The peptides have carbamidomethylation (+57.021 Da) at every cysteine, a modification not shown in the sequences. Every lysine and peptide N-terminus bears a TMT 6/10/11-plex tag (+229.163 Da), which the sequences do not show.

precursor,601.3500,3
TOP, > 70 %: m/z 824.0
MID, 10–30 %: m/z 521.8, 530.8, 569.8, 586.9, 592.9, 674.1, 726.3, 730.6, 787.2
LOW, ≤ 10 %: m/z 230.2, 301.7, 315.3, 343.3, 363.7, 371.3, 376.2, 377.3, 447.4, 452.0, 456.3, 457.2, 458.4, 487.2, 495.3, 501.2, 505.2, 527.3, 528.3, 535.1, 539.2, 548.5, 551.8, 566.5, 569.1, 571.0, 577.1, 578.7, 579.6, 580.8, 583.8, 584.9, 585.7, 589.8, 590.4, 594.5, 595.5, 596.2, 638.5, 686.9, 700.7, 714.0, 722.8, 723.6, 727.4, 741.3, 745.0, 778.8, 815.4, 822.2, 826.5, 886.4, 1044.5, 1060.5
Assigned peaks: 730.6: y11++, 674.1: y10++, 726.3: b5+, 376.2: y1+, 527.3: b3+, 343.3: b1+, 456.3: b2+, 638.5: y9++, 714.0: b11++, 315.3: a1+, 727.4: b5+ 13C, 505.2: y2+, 528.3: b3+ 13C, 377.3: y1+ 13C, 457.2: b2+ 13C, 1044.5: b8+
Peptide: LIAAQCGTRPEK
Certainty: 0.99
Other contenders: nothing close
PTMs: only the fixed ones
Mass error: -0.2 ppm
Backbone bonds with an ion: 7 of 11
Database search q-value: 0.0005
Measured neutral mass: 1801.028 Da

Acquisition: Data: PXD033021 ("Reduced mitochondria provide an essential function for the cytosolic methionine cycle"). The sample was prepared from Paratrimastix pyriformis. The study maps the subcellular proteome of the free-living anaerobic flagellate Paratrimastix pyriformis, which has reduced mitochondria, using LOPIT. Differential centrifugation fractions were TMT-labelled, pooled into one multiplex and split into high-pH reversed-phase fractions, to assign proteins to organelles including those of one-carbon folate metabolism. Differential centrifugation fractions (9 pellets plus cytosol); SP3 trypsin digestion; TMT10plex labelling; pooled and high-pH reversed-phase fractionated into 8 fractions; nanoLC on 50 cm EASY-Spray column, Orbitrap Fusion SPS-MS3. Recorded for this sample: material: cells; tmt channels: differential centrifugation subcellular fractions (LOPIT). Protease: trypsin. These are CID spectra acquired on Orbitrap Fusion. MS2 resolution: low (0.5 m/z tolerance).